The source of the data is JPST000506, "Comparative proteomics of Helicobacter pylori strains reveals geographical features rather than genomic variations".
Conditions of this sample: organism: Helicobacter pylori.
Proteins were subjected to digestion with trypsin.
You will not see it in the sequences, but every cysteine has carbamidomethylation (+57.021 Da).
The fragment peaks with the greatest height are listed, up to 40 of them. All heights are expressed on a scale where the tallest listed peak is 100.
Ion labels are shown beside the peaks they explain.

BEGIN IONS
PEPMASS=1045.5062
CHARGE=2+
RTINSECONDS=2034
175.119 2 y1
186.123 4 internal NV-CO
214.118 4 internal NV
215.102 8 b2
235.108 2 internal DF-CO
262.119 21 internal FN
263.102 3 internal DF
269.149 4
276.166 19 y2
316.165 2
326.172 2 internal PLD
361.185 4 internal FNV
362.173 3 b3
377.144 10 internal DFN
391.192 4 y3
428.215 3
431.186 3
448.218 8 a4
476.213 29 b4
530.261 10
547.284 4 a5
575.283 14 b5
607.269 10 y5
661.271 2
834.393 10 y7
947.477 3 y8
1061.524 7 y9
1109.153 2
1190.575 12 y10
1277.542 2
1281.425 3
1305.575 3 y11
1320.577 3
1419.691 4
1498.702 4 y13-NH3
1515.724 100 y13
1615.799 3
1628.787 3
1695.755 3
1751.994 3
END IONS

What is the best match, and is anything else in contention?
{"VDFNVPLDENLNITDDTR": 0.99}